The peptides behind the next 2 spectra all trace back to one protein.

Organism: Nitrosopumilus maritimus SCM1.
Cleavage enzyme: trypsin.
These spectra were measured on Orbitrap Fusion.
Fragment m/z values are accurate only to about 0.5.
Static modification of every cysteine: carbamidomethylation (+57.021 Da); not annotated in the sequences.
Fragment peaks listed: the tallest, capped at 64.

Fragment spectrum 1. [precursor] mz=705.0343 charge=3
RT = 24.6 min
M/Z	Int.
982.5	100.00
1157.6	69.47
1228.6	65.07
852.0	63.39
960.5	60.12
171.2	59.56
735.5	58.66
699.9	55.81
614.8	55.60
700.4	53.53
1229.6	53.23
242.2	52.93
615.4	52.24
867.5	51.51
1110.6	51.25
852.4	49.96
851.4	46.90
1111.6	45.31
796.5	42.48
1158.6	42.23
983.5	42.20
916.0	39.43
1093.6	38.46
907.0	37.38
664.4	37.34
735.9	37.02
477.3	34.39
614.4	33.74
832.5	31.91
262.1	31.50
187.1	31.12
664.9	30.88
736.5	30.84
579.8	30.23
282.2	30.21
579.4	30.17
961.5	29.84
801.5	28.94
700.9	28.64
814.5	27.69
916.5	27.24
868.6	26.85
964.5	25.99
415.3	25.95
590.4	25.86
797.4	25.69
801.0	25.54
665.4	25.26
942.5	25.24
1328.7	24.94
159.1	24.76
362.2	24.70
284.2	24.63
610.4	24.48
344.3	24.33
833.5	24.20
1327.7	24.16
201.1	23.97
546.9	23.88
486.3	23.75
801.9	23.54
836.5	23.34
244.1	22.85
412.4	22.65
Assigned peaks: y2+ +SR (262.1) | y4+ +TN (477.3) | y5+ +H (614.4) | y7+ +SL (814.5) | y8+ +Q (942.5) | y11+ +GGT (1157.6) | y11++ (579.4) | y12+ +A (1228.6) | y12++ (614.8) | y13+ +V (1327.7) | y13++ (664.4) | y14++ +A (699.9) | y15++ +A (735.5) | y16++ +M (801.0) | y17++ +T (851.4) | b2+ +VA (171.2) | b3+ +I (284.2) | b4+ +Q (412.4) | y2-H2O+ (244.1) | b9-H2O+ (867.5) | b9-H2O+ iso1 (868.6) | y11+ iso1 (1158.6) | y12+ iso1 (1229.6) | y13+ iso1 (1328.7)
Proposed peptides:
1. VAIQTMAAVAGGTQSLHTNSR - 0.99

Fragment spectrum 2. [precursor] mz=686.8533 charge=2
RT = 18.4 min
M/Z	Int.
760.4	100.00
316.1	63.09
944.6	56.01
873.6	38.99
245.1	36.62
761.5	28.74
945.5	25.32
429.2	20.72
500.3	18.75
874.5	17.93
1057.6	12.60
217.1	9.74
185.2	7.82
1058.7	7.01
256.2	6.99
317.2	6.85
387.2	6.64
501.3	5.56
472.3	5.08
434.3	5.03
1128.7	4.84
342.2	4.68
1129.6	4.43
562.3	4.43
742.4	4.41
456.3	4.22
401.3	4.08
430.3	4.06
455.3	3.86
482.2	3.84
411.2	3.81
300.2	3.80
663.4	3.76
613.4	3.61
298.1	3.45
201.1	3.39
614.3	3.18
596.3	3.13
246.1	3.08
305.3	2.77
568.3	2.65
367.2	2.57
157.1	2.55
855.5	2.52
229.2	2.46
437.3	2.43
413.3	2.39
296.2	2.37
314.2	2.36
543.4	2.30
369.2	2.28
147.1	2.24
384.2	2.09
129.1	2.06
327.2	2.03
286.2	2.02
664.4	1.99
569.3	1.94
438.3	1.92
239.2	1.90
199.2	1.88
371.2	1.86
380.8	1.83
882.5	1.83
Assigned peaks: y1+ +K (147.1) | y3+ +SA (305.3) | y4+ +E (434.3) | y5+ +Q (562.3) | y6+ +T (663.4) | y7+ +P (760.4) | y8+ +L (873.6) | y8++ (437.3) | y9+ +A (944.6) | y10+ +L (1057.6) | y11+ +A (1128.7) | b2+ +DE (245.1) | b3+ +A (316.1) | b4+ +L (429.2) | b5+ +A (500.3) | b6+ +L (613.4) | y1-H2O+ (129.1) | y2-NH3+ (201.1) | y7-H2O+ (742.4) | y8-H2O+ (855.5) | b3-H2O+ (298.1) | b4-H2O+ (411.2) | b5-H2O+ (482.2) | a2+ (217.1) | a4+ (401.3) | a5+ (472.3) | b4+ iso1 (430.3) | b5+ iso1 (501.3) | y6+ iso1 (664.4) | y7+ iso1 (761.5) | y8+ iso1 (874.5) | y9+ iso1 (945.5) | y10+ iso1 (1058.7)
Proposed peptides:
1. DEALALPTQESAK - 0.99

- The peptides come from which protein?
  Methylmalonyl-CoA mutase, large subunit (Nmar_0954, A9A2D9).

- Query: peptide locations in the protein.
  VAIQTMAAVAGGTQSLHTNSR (323-343), DEALALPTQESAK (344-356).

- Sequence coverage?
  In residues: 34 of 532, or 6%.